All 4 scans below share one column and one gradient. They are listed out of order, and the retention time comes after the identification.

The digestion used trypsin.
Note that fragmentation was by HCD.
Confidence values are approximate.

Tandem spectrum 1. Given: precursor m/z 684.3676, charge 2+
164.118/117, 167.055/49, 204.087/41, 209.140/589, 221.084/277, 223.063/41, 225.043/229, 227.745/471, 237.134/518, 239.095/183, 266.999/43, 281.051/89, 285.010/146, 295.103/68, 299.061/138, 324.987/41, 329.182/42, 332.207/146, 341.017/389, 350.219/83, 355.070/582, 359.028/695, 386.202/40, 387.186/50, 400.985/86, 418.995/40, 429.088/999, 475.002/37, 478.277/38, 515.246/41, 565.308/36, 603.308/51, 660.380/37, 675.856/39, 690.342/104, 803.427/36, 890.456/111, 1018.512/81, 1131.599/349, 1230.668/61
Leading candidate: HVIQSISAQQEK
Posterior probability: 99%
Peak identities:
209.140	a2
237.134	b2
329.182	internal-IQS
332.207	b3-18
350.219	b3
386.202	y3-18
387.186	y3-17
478.277	b4
515.246	y4-17
565.308	b5
603.308	y5
660.380	b6-18
675.856	prec-17^2
690.342	y6
803.427	y7
890.456	y8
1018.512	y9
1131.599	y10
1230.668	y11
tR = 20.4 min

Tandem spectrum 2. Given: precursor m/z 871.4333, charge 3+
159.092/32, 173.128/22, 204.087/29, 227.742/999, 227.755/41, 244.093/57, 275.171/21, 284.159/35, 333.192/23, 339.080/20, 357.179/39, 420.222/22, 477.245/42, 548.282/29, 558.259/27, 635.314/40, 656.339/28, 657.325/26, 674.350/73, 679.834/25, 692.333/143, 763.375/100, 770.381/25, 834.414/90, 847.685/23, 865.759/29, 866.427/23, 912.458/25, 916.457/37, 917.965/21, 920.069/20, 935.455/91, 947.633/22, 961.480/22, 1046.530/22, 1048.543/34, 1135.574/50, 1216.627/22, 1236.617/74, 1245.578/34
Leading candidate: QDLFAVDTQTGSITSLTAAGSAGSWK
Posterior probability: 99%
Peak identities:
159.092	immonium W
244.093	b2
333.192	y2
357.179	b3
420.222	y3
477.245	y4
548.282	y5
558.259	b5-17
635.314	y6
656.339	b6-18
657.325	b6-17
674.350	b6
692.333	y7
763.375	y8
834.414	y9
865.759	prec-17^3
912.458	y19^2
935.455	y10
1048.543	y11
1135.574	y12
1236.617	y13
1245.578	b12-18
tR = 41.5 min

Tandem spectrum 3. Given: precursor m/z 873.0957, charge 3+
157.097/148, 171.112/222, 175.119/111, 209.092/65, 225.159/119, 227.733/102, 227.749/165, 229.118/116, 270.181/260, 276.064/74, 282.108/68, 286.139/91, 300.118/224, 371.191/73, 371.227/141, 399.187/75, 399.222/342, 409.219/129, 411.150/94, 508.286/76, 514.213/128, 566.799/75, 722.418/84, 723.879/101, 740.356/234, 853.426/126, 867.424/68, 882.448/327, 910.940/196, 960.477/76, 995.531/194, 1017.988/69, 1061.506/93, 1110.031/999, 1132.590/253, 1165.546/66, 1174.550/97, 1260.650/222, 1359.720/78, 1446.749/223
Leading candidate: LGVEPSDVDC(cam)VSVQHIC(cam)TIVSFR
Posterior probability: 99%
Peak identities:
157.097	internal-GV
171.112	b2
175.119	y1
229.118	internal-VE
270.181	b3
276.064	internal-DC(cam)
282.108	internal-PSD-18
286.139	internal-GVE
300.118	internal-PSD
371.227	a4
399.187	internal-PSDV
399.222	b4
409.219	y3
508.286	y4
514.213	internal-PSDVD
566.799	y9^2
722.418	y6
723.879	y12^2
853.426	y14^2
867.424	prec-17^3
882.448	y7
910.940	y15^2
960.477	y16^2
995.531	y8
1017.988	y17^2
1061.506	y18^2
1110.031	y19^2
1132.590	y9
1165.546	y20-18^2
1174.550	y20^2
1260.650	y10
1359.720	y11
1446.749	y12
tR = 40.1 min

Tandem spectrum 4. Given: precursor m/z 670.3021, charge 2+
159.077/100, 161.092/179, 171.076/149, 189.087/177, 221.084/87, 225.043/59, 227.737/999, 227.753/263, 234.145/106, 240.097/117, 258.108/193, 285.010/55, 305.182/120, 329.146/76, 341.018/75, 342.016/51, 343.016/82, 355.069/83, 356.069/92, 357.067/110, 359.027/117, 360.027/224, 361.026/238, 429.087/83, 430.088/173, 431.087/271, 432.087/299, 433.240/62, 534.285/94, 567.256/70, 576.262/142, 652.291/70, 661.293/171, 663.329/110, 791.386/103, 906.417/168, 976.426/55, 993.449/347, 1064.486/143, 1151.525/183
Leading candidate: TSSASDQETQASK
Posterior probability: 99%
Peak identities:
159.077	internal-SA
161.092	a2
171.076	b2-18
189.087	b2
234.145	y2
258.108	b3-18
305.182	y3
329.146	b4-18
433.240	y4
534.285	y5
567.256	y11-18^2
576.262	y11^2
661.293	prec-18^2
663.329	y6
791.386	y7
906.417	y8
976.426	y9-17
993.449	y9
1064.486	y10
1151.525	y11
tR = 13.1 min